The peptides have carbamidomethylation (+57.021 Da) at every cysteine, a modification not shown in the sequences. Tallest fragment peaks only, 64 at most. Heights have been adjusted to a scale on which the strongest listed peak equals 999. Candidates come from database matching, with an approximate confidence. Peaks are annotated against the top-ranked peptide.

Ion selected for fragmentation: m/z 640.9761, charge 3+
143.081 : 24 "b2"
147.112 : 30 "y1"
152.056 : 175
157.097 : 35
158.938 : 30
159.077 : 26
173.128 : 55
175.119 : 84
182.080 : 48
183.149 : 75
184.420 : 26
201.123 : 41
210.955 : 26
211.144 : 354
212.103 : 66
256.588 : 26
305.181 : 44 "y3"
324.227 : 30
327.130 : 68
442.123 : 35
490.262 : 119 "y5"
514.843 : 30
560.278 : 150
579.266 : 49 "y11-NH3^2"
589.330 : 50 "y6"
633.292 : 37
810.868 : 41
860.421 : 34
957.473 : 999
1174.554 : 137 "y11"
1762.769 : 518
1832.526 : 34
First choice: AAVDAGYVPNDMQVGQTGK, 0.90
Mods: none
Precursor mass error: +0.9 ppm
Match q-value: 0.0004
Organism: Caenorhabditis elegans
Residues whose order the peaks leave open: V3-V8, P9-Q13, G15-Q16, T17-G18

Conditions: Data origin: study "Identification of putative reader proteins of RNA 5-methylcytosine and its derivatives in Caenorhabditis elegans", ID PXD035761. The sample is from Caenorhabditis elegans. The sample: material: whole worm lysate, RNA bait pulldown; time: gravid adult; medium: NGM plates with E. coli HB101. Digest: trypsin. Run on Q Exactive. Fragment peaks have been charge-reduced to 1+ wherever their charge could be determined.